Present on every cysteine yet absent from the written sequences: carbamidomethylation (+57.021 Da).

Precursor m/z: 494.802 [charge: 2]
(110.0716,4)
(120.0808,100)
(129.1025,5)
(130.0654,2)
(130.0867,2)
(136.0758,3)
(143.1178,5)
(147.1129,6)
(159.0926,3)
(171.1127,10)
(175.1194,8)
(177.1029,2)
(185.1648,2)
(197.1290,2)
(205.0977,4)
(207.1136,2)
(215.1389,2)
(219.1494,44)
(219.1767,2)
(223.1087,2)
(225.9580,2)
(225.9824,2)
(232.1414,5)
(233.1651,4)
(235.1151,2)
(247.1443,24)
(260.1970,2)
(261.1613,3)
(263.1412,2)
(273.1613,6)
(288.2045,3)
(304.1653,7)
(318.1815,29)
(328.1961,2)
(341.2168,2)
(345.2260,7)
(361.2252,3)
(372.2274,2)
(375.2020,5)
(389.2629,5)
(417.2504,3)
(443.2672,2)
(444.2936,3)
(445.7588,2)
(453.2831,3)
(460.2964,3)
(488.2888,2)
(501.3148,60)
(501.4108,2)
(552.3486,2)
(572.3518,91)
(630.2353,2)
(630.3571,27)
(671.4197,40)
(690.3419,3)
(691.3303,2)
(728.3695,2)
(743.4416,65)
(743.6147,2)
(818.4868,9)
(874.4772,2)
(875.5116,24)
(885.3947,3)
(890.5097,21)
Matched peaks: y(1) +R (175.1194); y(2) +G (232.1414); y(3) +I (345.2260); y(4) +V (444.2936); y(5) +G (501.3148); y(6) +A (572.3518); y(7) +V (671.4197); y(8) +F (818.4868); y(9) +G (875.5116); b(2) +LG (171.1127); b(3) +F (318.1815); b(4) +V (417.2504); b(5) +A (488.2888); y(3)-NH3 (328.1961); a(2) (143.1178); int(GF-CO) (177.1029); int(GF) (205.0977); int(FV-CO) (219.1494); int(FV) (247.1443); int(GFV) (304.1653); int(AGVI) (341.2168); int(GFVA) (375.2020); F immonium (120.0808)
Rank 1: LGFVAGVIGR
ID confidence: 0.99
Formula: C46H77N13O11 | Calculated monoisotopic mass: 987.5866 Da | Bond coverage: 9 of 9 | Measured neutral mass: 987.589 Da | Order not shown by the fragments: none

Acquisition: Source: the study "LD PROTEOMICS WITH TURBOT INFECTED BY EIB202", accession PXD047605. The sample comes from Scophthalmus maximus. Proteins were cut into peptides with trypsin. Measured on Q Exactive HF (HCD).